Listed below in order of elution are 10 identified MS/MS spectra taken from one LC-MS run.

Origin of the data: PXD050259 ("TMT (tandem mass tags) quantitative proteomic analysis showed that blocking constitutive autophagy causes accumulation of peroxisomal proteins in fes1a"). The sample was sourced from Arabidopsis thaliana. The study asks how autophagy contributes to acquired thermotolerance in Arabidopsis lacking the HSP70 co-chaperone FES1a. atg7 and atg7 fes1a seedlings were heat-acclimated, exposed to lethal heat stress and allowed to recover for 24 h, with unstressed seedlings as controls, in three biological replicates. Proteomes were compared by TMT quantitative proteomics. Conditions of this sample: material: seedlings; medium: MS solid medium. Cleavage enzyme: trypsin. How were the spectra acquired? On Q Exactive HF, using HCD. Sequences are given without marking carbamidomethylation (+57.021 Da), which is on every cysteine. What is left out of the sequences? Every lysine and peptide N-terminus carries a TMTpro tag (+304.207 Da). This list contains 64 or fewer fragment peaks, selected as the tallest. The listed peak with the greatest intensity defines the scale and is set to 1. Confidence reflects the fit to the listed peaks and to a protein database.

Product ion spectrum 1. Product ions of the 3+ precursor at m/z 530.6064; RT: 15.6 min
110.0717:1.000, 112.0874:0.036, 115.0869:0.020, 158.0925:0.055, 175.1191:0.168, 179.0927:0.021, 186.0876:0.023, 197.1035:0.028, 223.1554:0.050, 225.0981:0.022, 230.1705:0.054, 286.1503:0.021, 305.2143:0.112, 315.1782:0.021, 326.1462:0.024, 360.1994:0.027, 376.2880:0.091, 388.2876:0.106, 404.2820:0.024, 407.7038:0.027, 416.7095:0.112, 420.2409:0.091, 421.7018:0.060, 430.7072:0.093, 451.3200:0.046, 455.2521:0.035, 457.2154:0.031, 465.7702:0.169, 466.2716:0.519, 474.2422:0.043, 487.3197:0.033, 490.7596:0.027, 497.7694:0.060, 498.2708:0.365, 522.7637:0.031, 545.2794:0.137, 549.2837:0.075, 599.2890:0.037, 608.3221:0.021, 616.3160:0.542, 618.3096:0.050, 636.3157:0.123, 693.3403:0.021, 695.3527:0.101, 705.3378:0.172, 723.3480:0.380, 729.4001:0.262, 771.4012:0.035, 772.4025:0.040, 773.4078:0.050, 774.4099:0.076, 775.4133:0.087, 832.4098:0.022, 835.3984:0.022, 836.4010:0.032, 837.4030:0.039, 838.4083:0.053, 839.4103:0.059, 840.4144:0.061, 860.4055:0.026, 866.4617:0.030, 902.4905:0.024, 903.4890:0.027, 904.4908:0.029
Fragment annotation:
175.12,y1 +R
360.20,y3 +GQ
474.24,y4 +N
545.28,y5 +A
616.32,y6 +A
729.40,y7 +I
866.46,y8 +H
420.24,b1 +D
549.28,b2 +E
636.32,b3 +S
723.35,b4 +S
860.41,b5 +H
430.71,b5++
522.76,b7++ +IA
158.09,y1-NH3
286.15,y2-NH3
457.22,y4-NH3
599.29,y6-NH3
618.31,b3-H2O
705.34,b4-H2O
421.70,b5-H2O++
608.32,a3
695.35,a4
832.41,a5
186.09,internal-AN
197.10,internal-SH-CO
225.10,internal-SH
110.07,immonium H
112.09,immonium R-NH3
305.21,whole tag
Best candidate: DESSHIAANGQR as its M+1 isotope (confidence 99%)
Cleavages seen: 10 of 11; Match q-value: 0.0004

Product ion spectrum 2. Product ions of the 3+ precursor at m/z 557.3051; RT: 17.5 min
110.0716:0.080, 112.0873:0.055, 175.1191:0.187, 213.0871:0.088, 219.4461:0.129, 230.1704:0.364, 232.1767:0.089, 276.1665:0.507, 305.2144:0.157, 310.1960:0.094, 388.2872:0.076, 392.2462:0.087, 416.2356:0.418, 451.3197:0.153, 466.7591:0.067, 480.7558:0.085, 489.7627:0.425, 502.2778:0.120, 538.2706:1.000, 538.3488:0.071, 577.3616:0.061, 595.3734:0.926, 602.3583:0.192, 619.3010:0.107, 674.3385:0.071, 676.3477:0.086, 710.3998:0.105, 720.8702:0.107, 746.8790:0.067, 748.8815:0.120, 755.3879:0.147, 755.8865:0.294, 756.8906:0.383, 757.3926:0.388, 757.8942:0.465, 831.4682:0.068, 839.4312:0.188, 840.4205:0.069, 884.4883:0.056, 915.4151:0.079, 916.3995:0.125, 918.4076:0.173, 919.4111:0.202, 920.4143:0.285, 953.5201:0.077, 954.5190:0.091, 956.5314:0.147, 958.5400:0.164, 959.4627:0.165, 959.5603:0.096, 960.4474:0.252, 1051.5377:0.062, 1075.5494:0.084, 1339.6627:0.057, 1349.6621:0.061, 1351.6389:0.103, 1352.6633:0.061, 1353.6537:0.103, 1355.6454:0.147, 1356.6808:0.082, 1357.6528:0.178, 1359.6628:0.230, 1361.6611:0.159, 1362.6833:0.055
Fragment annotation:
451.32,y1 +K
538.35,y2 +S
595.37,y3 +G
710.40,y4 +N[Deamidated]
392.25,b1 +S
310.20,b3++ +AR
831.47,b5 +PD
416.24,b5++
480.76,b6++ +E
538.27,b7++ +N[Deamidated]
577.36,y3-H2O
602.36,b3-NH3
112.09,immonium R-NH3
305.21,whole tag
Best candidate: SARPDEN[Deamidated]GSK (confidence 99%)
Cleavages seen: 7 of 9; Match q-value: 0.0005

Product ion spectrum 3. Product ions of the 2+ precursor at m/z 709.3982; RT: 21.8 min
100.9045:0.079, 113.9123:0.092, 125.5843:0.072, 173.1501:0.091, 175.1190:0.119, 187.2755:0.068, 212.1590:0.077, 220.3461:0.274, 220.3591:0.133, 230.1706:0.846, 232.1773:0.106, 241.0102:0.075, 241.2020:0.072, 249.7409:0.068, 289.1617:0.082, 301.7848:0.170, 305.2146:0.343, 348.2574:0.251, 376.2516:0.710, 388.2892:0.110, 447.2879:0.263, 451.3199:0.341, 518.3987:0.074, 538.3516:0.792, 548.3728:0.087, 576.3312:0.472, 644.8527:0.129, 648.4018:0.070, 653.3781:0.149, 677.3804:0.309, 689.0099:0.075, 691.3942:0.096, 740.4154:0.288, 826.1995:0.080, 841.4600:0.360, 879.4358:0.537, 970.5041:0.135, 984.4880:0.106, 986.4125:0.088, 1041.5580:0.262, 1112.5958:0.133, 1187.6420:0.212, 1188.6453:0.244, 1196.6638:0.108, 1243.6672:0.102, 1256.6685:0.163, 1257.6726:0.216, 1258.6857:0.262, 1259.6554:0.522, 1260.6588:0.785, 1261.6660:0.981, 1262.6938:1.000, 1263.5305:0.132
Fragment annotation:
451.32,y1 +K
538.35,y2 +S
653.38,y3 +D
740.42,y4 +S
841.46,y5 +T
970.50,y6 +E
376.25,b1 +A
447.29,b2 +A
576.33,b3 +E
677.38,b4 +T
879.44,b6 +SD
348.26,a1
305.21,whole tag
Best candidate: AAETSDSK as its M+1 isotope (confidence 99%)
Cleavages seen: 7 of 7; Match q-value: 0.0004

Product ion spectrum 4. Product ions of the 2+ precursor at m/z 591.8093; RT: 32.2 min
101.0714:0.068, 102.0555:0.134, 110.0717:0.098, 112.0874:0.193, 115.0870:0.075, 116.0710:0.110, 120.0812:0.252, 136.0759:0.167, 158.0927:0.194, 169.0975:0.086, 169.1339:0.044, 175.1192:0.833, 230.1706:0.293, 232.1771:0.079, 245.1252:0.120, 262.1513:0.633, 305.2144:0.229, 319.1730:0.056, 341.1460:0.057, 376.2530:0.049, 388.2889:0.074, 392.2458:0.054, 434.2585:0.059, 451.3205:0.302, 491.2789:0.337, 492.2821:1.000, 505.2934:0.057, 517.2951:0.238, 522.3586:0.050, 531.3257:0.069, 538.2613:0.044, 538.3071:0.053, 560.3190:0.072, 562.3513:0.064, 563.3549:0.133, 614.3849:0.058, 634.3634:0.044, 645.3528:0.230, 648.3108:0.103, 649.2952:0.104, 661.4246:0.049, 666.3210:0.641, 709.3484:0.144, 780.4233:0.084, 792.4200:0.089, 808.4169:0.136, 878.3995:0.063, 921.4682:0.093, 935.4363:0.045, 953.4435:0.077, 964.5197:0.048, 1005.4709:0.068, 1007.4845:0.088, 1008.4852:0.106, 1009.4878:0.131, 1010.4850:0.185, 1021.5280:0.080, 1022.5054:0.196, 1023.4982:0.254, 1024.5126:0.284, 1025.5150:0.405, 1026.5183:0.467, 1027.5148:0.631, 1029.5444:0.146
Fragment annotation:
175.12,y1 +R
262.15,y2 +S
538.26,y4 +FE
666.32,y5 +Q
517.30,b2 +PD
645.35,b3 +Q
792.42,b4 +F
921.47,b5 +E
158.09,y1-NH3
245.13,y2-NH3
648.31,y5-H2O
649.30,y5-NH3
101.07,immonium Q
102.06,immonium E
112.09,immonium R-NH3
120.08,immonium F
305.21,whole tag
Best candidate: PDQFESR (confidence 98%)
Cleavages seen: 5 of 6; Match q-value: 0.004; Cleavage: one end was not made by the enzyme

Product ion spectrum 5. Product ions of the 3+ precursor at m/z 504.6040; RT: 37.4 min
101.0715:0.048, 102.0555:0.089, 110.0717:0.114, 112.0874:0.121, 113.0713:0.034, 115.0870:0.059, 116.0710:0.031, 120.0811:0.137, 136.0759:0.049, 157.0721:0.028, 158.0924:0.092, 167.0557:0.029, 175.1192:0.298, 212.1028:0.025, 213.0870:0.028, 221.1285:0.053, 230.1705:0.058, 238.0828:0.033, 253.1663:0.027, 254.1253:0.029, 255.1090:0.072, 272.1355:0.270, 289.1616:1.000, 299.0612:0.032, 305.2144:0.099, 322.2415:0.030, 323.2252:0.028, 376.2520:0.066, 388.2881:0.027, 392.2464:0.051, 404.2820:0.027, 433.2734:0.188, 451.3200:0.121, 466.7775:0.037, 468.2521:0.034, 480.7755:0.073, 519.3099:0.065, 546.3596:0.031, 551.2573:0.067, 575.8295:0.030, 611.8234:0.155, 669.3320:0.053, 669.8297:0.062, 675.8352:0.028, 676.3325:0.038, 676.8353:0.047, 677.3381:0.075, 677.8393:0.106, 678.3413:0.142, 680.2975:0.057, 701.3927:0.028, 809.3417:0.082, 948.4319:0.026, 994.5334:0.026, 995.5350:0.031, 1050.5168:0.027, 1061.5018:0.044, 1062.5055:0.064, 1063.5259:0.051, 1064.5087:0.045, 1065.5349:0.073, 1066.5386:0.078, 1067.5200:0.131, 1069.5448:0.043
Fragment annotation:
175.12,y1 +R
289.16,y2 +N
551.26,y4 +FD
680.30,y5 +E
809.34,y6 +E
433.27,b1 +Q
546.36,b2 +L
480.78,b5++ +REE
611.82,b7++ +FD
158.09,y1-NH3
272.14,y2-NH3
1061.50,y8-NH3
101.07,immonium Q
102.06,immonium E
112.09,immonium R-NH3
120.08,immonium F
305.21,whole tag
1062.51,y8-NH3 iso1
Best candidate: QLREEFDNR as its M+1 isotope (confidence 99%)
Cleavages seen: 7 of 8; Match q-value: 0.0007

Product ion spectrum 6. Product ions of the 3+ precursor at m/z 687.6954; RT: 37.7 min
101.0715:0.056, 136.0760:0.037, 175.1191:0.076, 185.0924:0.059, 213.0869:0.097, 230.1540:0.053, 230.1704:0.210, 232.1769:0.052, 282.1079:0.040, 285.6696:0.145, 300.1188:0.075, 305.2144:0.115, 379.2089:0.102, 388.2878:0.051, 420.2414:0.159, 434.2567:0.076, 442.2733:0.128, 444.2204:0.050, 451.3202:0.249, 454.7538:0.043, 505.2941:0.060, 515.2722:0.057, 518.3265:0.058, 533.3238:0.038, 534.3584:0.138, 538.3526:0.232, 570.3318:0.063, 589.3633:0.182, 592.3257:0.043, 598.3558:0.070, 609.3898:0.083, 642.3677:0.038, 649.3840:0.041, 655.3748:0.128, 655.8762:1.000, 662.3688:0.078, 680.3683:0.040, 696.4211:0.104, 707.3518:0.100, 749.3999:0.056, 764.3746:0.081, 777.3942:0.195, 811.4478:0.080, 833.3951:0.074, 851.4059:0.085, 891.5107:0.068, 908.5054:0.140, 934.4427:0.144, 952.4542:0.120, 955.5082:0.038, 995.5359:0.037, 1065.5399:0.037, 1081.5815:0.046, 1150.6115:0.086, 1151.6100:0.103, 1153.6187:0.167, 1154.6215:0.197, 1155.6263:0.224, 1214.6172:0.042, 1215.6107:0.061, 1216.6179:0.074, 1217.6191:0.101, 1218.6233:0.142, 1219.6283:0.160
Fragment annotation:
451.32,y1 +K
538.35,y2 +S
609.39,y3 +A
696.42,y4 +S
811.45,y5 +D
908.51,y6 +P
454.75,y6++
995.54,y7 +S
434.26,b1 +E
505.29,b2 +A
592.33,b3 +S
707.35,b4 +D
764.37,b5 +G
851.41,b6 +S
952.45,b7 +T
1065.54,b8 +L
833.40,b6-H2O
934.44,b7-H2O
282.11,internal-SPD-H2O
300.12,internal-SPD
305.21,whole tag
Best candidate: EASDGSTLSPDSASK as its M+1 isotope (confidence 99%)
Cleavages seen: 14 of 14; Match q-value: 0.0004

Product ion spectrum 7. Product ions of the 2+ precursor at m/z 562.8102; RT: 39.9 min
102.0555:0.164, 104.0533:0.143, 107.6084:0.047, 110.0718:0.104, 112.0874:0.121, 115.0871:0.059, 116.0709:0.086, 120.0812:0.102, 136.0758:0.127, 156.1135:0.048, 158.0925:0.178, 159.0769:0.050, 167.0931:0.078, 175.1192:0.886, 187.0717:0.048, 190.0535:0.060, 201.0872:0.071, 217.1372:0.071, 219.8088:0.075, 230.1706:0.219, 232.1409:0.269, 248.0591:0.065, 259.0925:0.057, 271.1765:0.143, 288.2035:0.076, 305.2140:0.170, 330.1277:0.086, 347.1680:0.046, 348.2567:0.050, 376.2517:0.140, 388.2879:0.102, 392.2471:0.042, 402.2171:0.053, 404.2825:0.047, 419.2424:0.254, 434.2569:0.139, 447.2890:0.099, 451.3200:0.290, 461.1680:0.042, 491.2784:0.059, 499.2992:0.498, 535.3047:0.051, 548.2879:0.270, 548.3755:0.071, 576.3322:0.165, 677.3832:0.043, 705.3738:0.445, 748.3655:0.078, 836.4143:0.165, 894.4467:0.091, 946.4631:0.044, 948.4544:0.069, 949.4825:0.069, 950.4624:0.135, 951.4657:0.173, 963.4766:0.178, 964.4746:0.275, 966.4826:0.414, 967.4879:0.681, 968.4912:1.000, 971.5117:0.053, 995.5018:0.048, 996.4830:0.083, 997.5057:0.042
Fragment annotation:
175.12,y1 +R
288.20,y2 +I
419.24,y3 +M
548.29,y4 +E
748.37,y6 +AE
376.25,b1 +A
447.29,b2 +A
576.33,b3 +E
705.37,b4 +E
836.41,b5 +M
158.09,y1-NH3
271.18,y2-NH3
402.22,y3-NH3
348.26,a1
677.38,a4
330.13,internal-AEE
461.17,internal-AEEM
102.06,immonium E
104.05,immonium M
112.09,immonium R-NH3
305.21,whole tag
Best candidate: AAEEMIR as its M+1 isotope (confidence 99%)
Cleavages seen: 6 of 6; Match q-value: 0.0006

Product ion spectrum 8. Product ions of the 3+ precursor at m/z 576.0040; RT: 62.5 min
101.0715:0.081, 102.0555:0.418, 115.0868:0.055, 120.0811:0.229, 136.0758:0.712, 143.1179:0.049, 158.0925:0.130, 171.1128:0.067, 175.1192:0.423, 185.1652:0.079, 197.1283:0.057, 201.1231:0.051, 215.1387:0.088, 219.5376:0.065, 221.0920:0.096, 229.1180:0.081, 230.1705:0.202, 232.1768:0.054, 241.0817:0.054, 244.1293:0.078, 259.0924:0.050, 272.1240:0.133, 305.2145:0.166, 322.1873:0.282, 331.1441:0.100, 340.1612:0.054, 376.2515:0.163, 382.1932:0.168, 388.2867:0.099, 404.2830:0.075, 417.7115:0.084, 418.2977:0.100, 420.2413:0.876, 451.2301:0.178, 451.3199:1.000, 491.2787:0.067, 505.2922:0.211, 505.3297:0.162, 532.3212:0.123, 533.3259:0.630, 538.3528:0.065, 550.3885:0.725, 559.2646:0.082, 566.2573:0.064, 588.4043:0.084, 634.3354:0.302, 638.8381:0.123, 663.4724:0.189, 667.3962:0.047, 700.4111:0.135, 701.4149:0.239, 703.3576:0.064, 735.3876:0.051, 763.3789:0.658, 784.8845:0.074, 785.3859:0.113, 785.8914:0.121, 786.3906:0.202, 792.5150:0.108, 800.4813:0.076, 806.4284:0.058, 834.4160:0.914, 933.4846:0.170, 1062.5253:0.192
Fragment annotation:
451.32,y1 +K
550.39,y2 +V
663.47,y3 +I
792.52,y4 +E
376.25,b1 +A
505.29,b2 +E
634.34,b3 +E
763.38,b4 +E
834.42,b5 +A
933.48,b6 +V
1062.53,b7 +E
735.39,a4
102.06,immonium E
305.21,whole tag
Best candidate: AEEEAVEIVK as its M+1 isotope (confidence 99%)
Cleavages seen: 9 of 9; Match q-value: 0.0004

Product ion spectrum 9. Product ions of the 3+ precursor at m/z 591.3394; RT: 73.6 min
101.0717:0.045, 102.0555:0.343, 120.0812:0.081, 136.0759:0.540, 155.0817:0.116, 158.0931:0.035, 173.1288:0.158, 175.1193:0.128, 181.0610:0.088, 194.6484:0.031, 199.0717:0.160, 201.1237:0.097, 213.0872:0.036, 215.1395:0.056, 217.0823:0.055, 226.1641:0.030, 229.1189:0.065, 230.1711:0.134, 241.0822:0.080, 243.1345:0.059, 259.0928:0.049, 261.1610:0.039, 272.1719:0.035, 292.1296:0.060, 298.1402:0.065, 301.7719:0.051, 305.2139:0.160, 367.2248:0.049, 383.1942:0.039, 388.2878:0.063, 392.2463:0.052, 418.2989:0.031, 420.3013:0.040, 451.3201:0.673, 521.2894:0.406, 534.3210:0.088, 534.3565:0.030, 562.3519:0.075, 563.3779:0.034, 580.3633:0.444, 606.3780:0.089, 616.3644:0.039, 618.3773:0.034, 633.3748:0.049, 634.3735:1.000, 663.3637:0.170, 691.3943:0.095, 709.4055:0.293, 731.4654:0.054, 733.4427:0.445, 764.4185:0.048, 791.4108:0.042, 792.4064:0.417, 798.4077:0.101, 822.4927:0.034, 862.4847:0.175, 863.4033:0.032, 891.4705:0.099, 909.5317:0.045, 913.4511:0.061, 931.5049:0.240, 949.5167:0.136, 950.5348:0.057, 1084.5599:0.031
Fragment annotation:
451.32,y1 +K
226.16,y1++
580.36,y2 +E
709.41,y3 +E
822.49,y4 +L
392.25,b1 +S
521.29,b2 +E
634.37,b3 +L
733.44,b4 +V
862.48,b5 +E
949.52,b6 +S
562.35,y2-H2O
691.39,y3-H2O
616.36,b3-H2O
931.50,b6-H2O
606.38,a3
173.13,internal-SL-CO
199.07,internal-ES-H2O
201.12,internal-SL
215.14,internal-EL-CO
217.08,internal-ES
229.12,internal-VE
241.08,internal-EE-H2O
243.13,internal-EL
259.09,internal-EE
102.06,immonium E
305.21,whole tag
Best candidate: SELVESLEEK as its M+1 isotope (confidence 99%)
Cleavages seen: 9 of 9; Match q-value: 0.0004

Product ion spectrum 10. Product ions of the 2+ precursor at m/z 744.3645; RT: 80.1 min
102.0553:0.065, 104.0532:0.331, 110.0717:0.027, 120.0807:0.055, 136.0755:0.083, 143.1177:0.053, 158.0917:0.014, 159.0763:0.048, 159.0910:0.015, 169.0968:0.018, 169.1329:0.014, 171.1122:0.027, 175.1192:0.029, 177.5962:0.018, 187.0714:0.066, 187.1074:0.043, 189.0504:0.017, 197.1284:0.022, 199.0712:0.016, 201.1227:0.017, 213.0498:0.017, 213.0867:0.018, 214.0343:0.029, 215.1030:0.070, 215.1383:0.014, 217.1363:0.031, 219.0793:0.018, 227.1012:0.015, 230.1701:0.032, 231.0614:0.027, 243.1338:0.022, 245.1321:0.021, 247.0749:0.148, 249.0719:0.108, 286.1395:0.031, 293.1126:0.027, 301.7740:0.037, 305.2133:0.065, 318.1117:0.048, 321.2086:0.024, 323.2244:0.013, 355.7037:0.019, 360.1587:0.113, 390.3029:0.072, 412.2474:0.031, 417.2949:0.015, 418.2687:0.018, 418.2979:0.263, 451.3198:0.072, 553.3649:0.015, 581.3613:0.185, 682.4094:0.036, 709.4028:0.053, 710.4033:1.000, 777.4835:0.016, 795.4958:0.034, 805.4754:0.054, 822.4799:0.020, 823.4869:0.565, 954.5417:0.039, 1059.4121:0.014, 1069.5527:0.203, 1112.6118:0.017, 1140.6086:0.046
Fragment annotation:
249.07,y2 +DD
418.30,b1 +I
581.36,b2 +Y
710.40,b3 +E
823.49,b4 +L
1069.55,b6 +MD
231.06,y2-H2O
805.48,b4-H2O
390.30,a1
553.36,a2
682.41,a3
795.50,a4
143.12,internal-AV-CO
159.08,internal-DA-CO
171.11,internal-AV
187.07,internal-DA
187.11,internal-VD-CO
215.10,internal-VD
215.14,internal-EL-CO
217.14,internal-LM-CO
219.08,internal-MD-CO
243.13,internal-EL
245.13,internal-LM
247.07,internal-MD
286.14,internal-DAV
293.11,internal-YE
318.11,internal-MDA
360.16,internal-LMD
102.06,immonium E
104.05,immonium M
136.08,immonium Y
305.21,whole tag
Best candidate: IYELMDAVDD (confidence 99%)
Cleavages seen: 6 of 9; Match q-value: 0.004; Cleavage: one end was not made by the enzyme